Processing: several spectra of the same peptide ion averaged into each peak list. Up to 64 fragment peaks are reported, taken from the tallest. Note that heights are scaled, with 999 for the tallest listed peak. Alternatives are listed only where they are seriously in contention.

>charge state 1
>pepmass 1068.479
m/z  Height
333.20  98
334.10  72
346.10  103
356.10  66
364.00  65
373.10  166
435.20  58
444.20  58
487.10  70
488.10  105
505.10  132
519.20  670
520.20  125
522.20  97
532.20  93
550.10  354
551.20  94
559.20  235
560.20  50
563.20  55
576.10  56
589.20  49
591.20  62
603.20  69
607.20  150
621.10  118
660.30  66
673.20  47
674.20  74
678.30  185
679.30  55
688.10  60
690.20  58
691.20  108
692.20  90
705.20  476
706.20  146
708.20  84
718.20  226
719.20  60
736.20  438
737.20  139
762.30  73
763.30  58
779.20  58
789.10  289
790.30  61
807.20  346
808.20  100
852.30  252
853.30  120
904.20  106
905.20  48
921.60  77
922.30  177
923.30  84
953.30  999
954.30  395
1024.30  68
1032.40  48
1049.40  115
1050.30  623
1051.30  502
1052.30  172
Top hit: DTFWWADK
Estimated confidence: 0.99
Mods: none; Chemical formula: C52H65N11O14; Monoisotopic mass: 1067.4712 Da; Bonds covered: 7 of 7; Protein: Phosphoenolpyruvate carboxykinase (ATP) (pckA, P22259); Species: Escherichia coli; Order taken from the database: none
Fragment assignments: y4 (519.20), y4 isotope (520.20), a4 (522.20), b4-H2O (532.20), b4 (550.10), b4 isotope (551.20), y5 (705.20), y5 isotope (706.20), a5 (708.20), b5-H2O (718.20), b5-H2O isotope (719.20), b5 (736.20), b5 isotope (737.20), b6 (807.20), b6 isotope (808.20), y6 (852.30), y6 isotope (853.30), b7-H2O (904.20), b7-H2O isotope (905.20), b7 (922.30), b7 isotope (923.30), y7 (953.30), y7 isotope (954.30), prec-H2O (1050.30)

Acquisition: Source organism: Escherichia coli. Fragmentation by CID. Fragment m/z values are accurate only to about 0.5.